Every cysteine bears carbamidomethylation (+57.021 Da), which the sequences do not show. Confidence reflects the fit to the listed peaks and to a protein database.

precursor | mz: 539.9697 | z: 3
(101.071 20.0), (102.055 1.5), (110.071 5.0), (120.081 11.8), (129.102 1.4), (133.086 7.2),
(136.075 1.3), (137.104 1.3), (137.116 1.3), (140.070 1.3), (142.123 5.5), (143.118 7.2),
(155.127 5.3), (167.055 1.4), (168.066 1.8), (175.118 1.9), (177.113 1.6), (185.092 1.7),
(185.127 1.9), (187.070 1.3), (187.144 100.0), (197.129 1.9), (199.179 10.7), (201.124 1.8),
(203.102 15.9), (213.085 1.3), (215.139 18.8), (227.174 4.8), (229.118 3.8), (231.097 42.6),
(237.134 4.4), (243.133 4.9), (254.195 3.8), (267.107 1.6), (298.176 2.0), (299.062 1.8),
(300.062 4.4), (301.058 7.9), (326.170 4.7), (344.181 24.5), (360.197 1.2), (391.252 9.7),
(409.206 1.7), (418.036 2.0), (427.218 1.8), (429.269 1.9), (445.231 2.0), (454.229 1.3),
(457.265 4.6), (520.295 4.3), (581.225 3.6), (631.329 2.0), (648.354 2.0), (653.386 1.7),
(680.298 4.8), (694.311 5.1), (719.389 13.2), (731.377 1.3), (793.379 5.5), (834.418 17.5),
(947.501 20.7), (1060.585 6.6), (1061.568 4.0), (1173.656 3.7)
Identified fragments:
y1 +K[Label:13C(6)15N(2)]	155.127
y2 +V	254.195
y3 +H	391.252
y4 +E	520.295
y5 +Q	648.354
y6 +A	719.389
y6^2+	360.197
y7 +D	834.418
y8 +L	947.501
y9 +I	1060.585
b2 +TL	215.139
b4 +TE	445.231
y1-18	137.116
y5-17	631.329
b2-18	197.129
b3-18	298.176
b4-18	427.218
b6-18	653.386
a2	187.144
internal DA	187.070
internal LI-28	199.179
internal LD-28	201.124
internal TE-28	203.102
internal TE-18	213.085
internal LI	227.174
internal LD	229.118
internal TE	231.097
internal HV	237.134
internal EL	243.133
internal EH	267.107
internal LTE-18	326.170
internal LTE	344.181
internal LTEL	457.265
immonium Q	101.071
immonium E	102.055
immonium H	110.071
Candidates:
- TLTELILDAQEHVK[Label:13C(6)15N(2)]: 0.99
Modifications: a heavy SILAC label on K14
Mass error: +0.5 ppm
Intensity explained: 79%
Backbone bonds with an ion: 11 of 13
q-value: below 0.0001
Protein match: Nucleolar transcription factor 1 (UBTF, P17480)
Residues: 84-97
Species: Homo sapiens
Precursor neutral mass: 1616.887 Da
Order not shown by the fragments: T1-L2, T3-E4

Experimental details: Taxon: Homo sapiens. Peptides were produced with trypsin as the protease. The mass spectrometer used was Q Exactive, with HCD as the fragmentation method.